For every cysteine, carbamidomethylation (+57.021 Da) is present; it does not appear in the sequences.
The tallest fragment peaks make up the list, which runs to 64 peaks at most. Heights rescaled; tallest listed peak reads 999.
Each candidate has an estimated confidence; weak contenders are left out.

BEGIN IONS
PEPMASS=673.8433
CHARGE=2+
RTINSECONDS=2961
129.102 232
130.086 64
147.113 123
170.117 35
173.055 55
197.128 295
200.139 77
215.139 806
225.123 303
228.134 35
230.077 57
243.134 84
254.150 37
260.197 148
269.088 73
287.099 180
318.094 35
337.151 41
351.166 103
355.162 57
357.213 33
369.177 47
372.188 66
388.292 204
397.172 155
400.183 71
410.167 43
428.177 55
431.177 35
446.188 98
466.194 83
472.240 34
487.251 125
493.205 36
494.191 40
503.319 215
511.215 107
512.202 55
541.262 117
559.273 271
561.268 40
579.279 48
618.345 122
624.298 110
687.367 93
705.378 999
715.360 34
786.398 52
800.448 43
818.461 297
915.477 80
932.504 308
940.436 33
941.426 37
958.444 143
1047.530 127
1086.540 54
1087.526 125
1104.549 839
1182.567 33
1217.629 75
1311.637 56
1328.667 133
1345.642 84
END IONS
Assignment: ELGDNISDDKLK
Certainty: 99%
Modified residues: none
Backbone bonds with an ion: 11 of 11
Peak labels:
  129.102 y1-H2O
  130.086 y1-NH3
  147.113 y1
  173.055 int GD
  200.139 int NI-CO
  215.139 a2
  225.123 b2-H2O
  228.134 int NI
  230.077 int DN
  243.134 b2
  260.197 y2
  287.099 int GDN
  318.094 int SDD
  357.213 int DKL
  388.292 y3
  397.172 b4-H2O
  400.183 int LGDN
  431.177 int ISDD
  446.188 int SDDK
  472.240 int DDKL
  503.319 y4
  511.215 b5-H2O
  512.202 b5-NH3
  618.345 y5
  624.298 b6-H2O
  687.367 y6-H2O
  705.378 y6
  800.448 y7-H2O
  818.461 y7
  915.477 y8-NH3
  932.504 y8
  1047.530 y9
  1086.540 y10-H2O
  1087.526 y10-NH3
  1104.549 y10
  1182.567 b11-H2O
  1217.629 y11

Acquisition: Conditions of this sample: organism: Cuerna striata; material: spermatostyles (pooled from several males); extract: SDS-PAGE gel slice, in-gel tryptic digest; fraction: gel slice 4. The enzyme used for digestion was trypsin. Instrument = Orbitrap Fusion Lumos.